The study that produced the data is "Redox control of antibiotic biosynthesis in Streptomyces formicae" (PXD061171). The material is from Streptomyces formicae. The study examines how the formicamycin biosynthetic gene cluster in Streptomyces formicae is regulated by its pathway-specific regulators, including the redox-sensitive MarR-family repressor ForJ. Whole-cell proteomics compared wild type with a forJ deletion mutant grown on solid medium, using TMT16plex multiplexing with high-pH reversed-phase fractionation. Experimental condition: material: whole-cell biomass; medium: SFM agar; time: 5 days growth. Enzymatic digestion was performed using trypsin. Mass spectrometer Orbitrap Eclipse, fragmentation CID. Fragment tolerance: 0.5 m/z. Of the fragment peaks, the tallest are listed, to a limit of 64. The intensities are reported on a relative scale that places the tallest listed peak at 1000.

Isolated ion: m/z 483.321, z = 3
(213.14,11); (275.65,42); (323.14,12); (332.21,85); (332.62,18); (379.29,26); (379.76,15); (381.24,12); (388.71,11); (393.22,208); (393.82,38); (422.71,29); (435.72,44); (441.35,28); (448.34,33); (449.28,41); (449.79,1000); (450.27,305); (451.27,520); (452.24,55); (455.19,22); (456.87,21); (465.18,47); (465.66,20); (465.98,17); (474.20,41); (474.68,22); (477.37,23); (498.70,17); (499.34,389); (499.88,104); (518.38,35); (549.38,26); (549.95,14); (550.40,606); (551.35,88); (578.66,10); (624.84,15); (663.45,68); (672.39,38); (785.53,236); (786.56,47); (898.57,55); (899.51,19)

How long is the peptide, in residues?
8 amino acid residues.

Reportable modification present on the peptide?
Yes, the peptide is modified: a TMTpro tag on the N-terminus and a TMTpro tag on K8.

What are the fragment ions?
275.65: y2 2+, 332.21: y3 2+, 393.22: b5 2+, 449.79: b6 2+, 451.27: y1, 452.24: y1 iso1, 477.37: p-H2O 3+, 499.34: b7 2+, 518.38: b2, 550.40: y2, 551.35: y2 iso1, 663.45: y3, 672.39: b4, 785.53: b5, 786.56: b5 iso1, 898.57: b6, 899.51: b6 iso1

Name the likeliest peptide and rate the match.
[TMTpro]-NVPGLIVK[TMTpro]
Estimated confidence: 99%